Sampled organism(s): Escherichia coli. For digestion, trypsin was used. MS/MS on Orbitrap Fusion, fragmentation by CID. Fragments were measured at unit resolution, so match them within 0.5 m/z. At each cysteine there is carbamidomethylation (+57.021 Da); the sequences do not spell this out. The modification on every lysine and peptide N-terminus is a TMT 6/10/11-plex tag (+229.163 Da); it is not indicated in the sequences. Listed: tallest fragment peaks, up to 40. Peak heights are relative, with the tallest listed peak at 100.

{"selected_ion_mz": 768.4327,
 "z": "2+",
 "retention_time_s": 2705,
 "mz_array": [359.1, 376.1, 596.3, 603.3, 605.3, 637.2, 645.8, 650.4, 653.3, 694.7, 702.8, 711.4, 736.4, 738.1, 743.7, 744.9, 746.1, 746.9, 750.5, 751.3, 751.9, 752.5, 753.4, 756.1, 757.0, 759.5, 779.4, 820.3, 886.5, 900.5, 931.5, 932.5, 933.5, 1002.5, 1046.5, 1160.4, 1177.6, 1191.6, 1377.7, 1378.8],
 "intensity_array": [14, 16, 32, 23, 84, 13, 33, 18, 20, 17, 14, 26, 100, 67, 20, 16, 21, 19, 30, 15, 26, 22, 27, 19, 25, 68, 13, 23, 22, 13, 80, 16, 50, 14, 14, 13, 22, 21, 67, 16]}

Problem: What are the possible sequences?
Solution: FLDYYATGK - 0.95

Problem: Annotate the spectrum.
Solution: y1 376.1 | y6 931.5 | y7 1046.5 | b6 1002.5 | b8 1160.4 | y4 or b3 605.3 | b4-H2O or y5-H2O 750.5 | precursor-H2O(2+) 759.5 | y6 M+1 932.5

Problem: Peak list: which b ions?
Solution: b6 and b8.

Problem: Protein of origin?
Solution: Phosphoribosylformylglycinamidine cyclo-ligase (purM, Q8XAC5), residues 105 to 113.